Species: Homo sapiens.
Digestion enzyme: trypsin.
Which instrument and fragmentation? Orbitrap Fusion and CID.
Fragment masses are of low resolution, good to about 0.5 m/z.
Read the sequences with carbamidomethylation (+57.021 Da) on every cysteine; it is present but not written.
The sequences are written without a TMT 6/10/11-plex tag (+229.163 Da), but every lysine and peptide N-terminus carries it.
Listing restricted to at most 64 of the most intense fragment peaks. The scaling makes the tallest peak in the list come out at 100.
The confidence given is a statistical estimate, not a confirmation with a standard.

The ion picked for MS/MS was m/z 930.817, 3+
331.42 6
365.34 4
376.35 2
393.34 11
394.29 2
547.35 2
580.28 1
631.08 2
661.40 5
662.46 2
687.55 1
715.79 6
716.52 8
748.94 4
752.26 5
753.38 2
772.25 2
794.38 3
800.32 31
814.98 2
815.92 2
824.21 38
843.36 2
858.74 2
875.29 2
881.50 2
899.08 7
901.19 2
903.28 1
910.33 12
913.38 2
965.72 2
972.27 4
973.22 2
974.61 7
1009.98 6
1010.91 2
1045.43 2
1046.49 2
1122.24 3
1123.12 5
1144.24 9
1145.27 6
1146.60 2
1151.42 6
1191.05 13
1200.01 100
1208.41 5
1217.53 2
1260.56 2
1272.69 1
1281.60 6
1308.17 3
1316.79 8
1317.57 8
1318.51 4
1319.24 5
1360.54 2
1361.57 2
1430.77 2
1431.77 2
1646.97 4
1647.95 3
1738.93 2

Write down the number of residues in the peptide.
22 residues long.

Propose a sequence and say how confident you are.
YPGPQAEGDSEGLSQGLVDREK
Est. probability: 0.99

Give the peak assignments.
mz,ion
376.35,y1+ +K
661.40,y3+ +RE
331.42,y3++
1045.43,y7+
1260.56,y9+ +SQ
631.08,y9++
1430.77,y11+ +GL
715.79,y11++
1646.97,y13+ +SE
824.21,y13++
881.50,y14++ +D
910.33,y15++ +G
974.61,y16++ +E
1009.98,y17++ +A
748.94,y19+++ +PQ
1151.42,y20++ +G
1200.01,y21++ +P
393.34,b1+ +Y
1208.41,b21++
814.98,y13-H2O++
365.34,a1+
800.32,y21+++ or b14-H2O++
1191.05,y21-NH3++ or y21-H2O++
394.29,b1+ 13C
662.46,y3+ 13C
1046.49,y7+ 13C
1431.77,y11+ 13C
1647.95,y13+ 13C

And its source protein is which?
Chromogranin-A (CHGA, P10645), residues 194 to 215.

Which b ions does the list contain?
b1 and b21.